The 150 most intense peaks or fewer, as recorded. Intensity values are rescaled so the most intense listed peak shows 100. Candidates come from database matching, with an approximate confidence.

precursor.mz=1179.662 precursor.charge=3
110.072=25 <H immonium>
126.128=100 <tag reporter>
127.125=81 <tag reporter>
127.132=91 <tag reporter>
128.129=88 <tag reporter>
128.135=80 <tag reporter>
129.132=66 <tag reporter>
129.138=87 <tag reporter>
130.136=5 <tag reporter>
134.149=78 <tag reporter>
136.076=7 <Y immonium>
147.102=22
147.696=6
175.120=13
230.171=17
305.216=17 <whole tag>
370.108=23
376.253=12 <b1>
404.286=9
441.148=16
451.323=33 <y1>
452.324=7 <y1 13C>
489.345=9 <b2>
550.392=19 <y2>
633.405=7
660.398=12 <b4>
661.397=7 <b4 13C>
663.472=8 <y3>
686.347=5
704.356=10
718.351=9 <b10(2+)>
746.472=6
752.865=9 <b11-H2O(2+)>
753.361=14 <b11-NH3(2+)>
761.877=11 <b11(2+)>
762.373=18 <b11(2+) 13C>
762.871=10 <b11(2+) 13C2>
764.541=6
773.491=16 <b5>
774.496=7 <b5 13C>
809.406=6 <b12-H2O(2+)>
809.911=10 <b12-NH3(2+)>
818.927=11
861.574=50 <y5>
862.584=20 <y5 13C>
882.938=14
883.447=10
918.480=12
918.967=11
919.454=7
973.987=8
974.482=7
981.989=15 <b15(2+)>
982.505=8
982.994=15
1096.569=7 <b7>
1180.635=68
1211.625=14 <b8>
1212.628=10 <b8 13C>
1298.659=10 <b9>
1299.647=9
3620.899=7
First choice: [TMTpro]-ALGNIC[Carbamidomethyl]YDSHSLQAQLISMGVIPTLVK[TMTpro] - 0.99
PTMs: a TMTpro tag on the N-terminus, carbamidomethylation on C6 and a TMTpro tag on K27; Chemical formula: C145[13C]14H264N36[15N]4O45S2; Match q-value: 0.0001; Order taken from the database: G3-N4, C6-Y7, L12-Q15, L16-I22, P23-T24

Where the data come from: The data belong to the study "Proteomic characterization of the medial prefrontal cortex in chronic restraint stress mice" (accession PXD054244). The sample material stems from Mus musculus. Recorded for this sample: material: medial prefrontal cortex. The digestion used trypsin. Acquisition was done on Orbitrap Fusion Lumos.